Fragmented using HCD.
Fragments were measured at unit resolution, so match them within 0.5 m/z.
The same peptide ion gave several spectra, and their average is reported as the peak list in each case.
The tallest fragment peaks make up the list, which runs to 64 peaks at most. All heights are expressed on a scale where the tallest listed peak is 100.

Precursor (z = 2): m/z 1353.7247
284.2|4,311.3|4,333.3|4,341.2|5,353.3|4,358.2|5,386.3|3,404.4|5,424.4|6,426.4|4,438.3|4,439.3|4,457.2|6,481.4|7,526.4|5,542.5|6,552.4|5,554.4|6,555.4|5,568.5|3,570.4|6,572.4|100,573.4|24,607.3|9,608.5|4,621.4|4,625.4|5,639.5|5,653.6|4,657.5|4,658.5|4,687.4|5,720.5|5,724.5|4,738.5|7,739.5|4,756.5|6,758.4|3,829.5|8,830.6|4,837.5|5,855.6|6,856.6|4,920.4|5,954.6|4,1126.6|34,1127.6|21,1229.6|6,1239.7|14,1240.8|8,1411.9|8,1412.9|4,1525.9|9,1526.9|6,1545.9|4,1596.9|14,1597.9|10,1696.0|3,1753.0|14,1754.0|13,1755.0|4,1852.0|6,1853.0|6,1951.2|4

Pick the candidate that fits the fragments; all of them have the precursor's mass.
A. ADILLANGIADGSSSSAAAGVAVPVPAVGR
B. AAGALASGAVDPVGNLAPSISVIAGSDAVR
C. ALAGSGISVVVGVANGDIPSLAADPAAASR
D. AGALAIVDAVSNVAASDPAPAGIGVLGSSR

Best fit: C
Counting the matched b and y ions gives 2 for A, 2 for B, 21 for C and 1 for D.

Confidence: 99%
Peak assignments:
m/z 572.4: y6
m/z 1126.6: y12
m/z 573.4: y6 iso1
m/z 1127.6: y12 iso1
m/z 1239.7: y13
m/z 1753.0: y19
m/z 1596.9: y17
m/z 1754.0: y19 iso1
m/z 1597.9: y17 iso1
m/z 1525.9: y16
m/z 829.5: y9
m/z 1240.8: y13 iso1
m/z 1411.9: y15
m/z 738.5: b9-H2O
m/z 542.5: a7
m/z 1853.0: y20 iso1
m/z 1852.0: y20
m/z 1526.9: y16 iso1
m/z 570.4: b7
m/z 756.5: b9
m/z 855.6: b10
m/z 554.4: y6-H2O
m/z 552.4: b7-H2O
m/z 639.5: b8-H2O
m/z 837.5: b10-H2O
m/z 687.4: y7
m/z 404.4: y4
m/z 333.3: y3
m/z 1412.9: y15 iso1
m/z 439.3: b6-H2O
m/z 954.6: b11
m/z 856.6: b10 iso1
m/z 1951.2: y21
m/z 657.5: b8
m/z 830.6: y9 iso1
m/z 758.4: y8
m/z 386.3: y4-H2O
m/z 1696.0: y18